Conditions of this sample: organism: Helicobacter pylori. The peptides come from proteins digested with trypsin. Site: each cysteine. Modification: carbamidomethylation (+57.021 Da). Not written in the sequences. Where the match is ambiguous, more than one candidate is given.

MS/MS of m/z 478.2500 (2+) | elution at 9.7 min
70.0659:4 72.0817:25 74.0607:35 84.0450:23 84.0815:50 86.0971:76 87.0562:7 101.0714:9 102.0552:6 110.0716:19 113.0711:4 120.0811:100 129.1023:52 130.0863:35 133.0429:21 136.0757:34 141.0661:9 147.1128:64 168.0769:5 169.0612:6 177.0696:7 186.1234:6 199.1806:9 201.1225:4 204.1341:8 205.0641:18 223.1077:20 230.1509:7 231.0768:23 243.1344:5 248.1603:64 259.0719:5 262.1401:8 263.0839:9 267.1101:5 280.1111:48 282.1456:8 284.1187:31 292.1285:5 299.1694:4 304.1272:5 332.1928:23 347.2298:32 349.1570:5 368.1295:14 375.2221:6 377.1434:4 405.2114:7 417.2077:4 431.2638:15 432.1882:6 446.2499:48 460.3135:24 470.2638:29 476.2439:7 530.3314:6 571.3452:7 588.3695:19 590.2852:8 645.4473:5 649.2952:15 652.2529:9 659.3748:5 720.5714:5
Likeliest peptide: M(ox)GYQIVTK
P(correct): 0.99
Molecular formula: C42H70N10O13S; Calculated monoisotopic mass: 954.4845 Da; Bond coverage: 6 of 7; Measured neutral mass: 954.485 Da; Residues whose order the peaks leave open: M1-G2
What each peak is:
147.1128,y1 +K
248.1603,y2 +T
347.2298,y3 +V
460.3135,y4 +I
588.3695,y5 +Q
205.0641,b2 +M(ox)G
368.1295,b3 +Y
129.1023,y1-H2O
130.0863,y1-NH3
230.1509,y2-H2O
571.3452,y5-NH3
141.0661,b2-CH4SO
304.1272,b3-CH4SO
432.1882,b4-CH4SO
177.0696,a2
446.2499,parent-CH4SO 2+
405.2114,int. YQI
72.0817,imm V
74.0607,imm T
84.0450,imm Q-NH3
84.0815,imm K-NH3
86.0971,imm L/I
101.0714,imm Q
136.0757,imm Y